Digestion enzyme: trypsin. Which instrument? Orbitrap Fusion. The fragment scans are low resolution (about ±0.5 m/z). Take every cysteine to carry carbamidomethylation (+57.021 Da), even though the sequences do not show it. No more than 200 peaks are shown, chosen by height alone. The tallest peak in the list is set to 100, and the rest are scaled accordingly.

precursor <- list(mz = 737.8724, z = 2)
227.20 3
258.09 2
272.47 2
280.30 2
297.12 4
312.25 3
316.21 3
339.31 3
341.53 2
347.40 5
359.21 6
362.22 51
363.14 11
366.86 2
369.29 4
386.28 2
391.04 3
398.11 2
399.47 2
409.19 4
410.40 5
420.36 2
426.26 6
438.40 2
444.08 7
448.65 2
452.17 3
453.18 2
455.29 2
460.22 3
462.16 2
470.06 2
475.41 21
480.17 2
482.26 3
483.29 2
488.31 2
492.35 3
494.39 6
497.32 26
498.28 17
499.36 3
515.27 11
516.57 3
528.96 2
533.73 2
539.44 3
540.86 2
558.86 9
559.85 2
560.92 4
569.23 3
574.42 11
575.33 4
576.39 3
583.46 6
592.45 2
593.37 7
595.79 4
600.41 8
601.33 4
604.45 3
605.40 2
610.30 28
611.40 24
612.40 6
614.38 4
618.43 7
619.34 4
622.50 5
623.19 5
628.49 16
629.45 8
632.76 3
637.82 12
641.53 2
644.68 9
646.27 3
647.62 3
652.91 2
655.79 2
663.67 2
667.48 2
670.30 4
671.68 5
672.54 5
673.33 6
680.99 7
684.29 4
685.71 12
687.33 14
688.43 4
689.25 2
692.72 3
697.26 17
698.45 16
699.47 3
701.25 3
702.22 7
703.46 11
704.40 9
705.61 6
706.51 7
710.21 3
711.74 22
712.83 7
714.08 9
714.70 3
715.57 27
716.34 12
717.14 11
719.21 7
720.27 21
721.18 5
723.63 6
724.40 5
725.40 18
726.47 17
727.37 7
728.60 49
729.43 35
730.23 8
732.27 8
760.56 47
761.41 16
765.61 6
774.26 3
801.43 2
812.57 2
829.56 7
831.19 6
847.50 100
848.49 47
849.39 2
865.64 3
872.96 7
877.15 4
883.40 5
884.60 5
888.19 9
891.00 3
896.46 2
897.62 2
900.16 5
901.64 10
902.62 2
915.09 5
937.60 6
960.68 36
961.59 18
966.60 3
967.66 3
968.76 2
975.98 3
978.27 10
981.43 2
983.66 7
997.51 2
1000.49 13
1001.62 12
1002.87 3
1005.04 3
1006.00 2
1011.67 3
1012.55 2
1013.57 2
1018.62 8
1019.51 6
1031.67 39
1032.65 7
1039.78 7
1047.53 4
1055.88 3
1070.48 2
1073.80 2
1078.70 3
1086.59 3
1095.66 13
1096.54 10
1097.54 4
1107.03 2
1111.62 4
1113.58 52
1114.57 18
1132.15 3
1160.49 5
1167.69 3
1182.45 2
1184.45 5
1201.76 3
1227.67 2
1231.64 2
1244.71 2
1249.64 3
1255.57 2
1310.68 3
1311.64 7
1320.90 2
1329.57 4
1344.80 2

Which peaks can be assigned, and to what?
y3 362.22 | y3 isotope 363.14 | b4-18 426.26 | y4 475.41 | b5-18 497.32 | b5 515.27 | y5 574.42 | y5 isotope 575.33 | a6 600.41 | b6-18 610.30 | b6 628.49 | b6 isotope 629.45 | y6 703.46 | b7 715.57 | prec-18(2+) 728.60 | y7 760.56 | y7 isotope 761.41 | y8-18 829.56 | y8 847.50 | y8 isotope 848.49 | b9 901.64 | b9 isotope 902.62 | y9 960.68 | y9 isotope 961.59 | b10 1000.49 | y10 1031.67 | y10 isotope 1032.65 | b11-18 1095.66 | b11-18 isotope 1096.54 | b11 1113.58 | b11 isotope 1114.57

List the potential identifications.
EANEAISGEVISQK
Estimated confidence: 99%
Not ruled out: none close

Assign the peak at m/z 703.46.
The identity of the m/z 703.46 peak is y6: the last 6 residues (EVISQK), charge 1+.